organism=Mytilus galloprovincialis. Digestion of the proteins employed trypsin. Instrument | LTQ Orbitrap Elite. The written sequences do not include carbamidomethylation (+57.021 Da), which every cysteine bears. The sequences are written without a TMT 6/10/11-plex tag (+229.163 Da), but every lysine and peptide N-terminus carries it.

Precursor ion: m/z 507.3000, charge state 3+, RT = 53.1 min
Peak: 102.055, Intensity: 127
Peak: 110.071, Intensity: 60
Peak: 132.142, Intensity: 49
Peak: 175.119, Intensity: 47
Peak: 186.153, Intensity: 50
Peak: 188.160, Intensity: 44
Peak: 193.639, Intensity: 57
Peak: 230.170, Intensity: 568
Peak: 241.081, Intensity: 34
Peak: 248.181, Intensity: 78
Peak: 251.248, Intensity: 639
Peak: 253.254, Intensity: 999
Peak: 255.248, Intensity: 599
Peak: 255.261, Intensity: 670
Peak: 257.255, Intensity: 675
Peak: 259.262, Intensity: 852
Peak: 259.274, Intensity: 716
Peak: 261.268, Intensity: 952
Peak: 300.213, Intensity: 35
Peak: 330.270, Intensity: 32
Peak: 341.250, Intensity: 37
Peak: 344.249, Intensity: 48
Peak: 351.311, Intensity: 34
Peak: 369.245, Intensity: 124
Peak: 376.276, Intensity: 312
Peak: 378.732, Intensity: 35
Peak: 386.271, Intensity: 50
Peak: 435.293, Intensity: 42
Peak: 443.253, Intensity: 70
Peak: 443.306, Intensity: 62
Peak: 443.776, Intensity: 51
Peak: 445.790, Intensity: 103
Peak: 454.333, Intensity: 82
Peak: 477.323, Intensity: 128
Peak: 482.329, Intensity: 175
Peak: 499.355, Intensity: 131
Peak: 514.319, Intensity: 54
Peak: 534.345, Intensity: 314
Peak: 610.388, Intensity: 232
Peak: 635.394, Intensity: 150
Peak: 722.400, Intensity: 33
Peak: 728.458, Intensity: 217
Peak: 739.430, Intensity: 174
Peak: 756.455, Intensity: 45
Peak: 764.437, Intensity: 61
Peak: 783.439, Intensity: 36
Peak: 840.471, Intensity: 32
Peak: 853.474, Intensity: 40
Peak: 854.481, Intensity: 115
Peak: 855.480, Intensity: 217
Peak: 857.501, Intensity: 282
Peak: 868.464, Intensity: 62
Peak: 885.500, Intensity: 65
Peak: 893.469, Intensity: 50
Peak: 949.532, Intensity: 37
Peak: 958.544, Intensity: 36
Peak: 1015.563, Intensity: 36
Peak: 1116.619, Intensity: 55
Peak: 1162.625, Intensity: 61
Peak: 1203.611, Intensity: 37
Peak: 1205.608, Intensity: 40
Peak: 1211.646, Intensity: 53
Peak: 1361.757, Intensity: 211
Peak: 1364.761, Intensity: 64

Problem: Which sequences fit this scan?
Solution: {"RLQEETGTK": "near certain, 99%"}

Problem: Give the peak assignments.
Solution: imm. E (102.055); b1++ (193.639); tag ion (230.170); y1 (376.276); b4++ (378.732); b1 (386.271); b5++ (443.253); y2 (477.323); b2-NH3 (482.329); b2 (499.355); y3 (534.345); b3-NH3 (610.388); y4 (635.394); a4 (728.458); b4-NH3 (739.430); b4 (756.455); y5 (764.437); a5 (857.501); b5 (885.500); y6 (893.469); y8-H2O (1116.619)

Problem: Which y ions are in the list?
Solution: y1, y2, y3, y4, y5 and y6.

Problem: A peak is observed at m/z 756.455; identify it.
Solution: You are looking at b4 at m/z 756.455, which corresponds to the first 4 residues (RLQE), charge 1+.

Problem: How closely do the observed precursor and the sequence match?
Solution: The mass error is +0.7 ppm, as the calculated m/z is 507.2997.

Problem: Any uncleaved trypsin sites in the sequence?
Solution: 1, C-terminal to R1.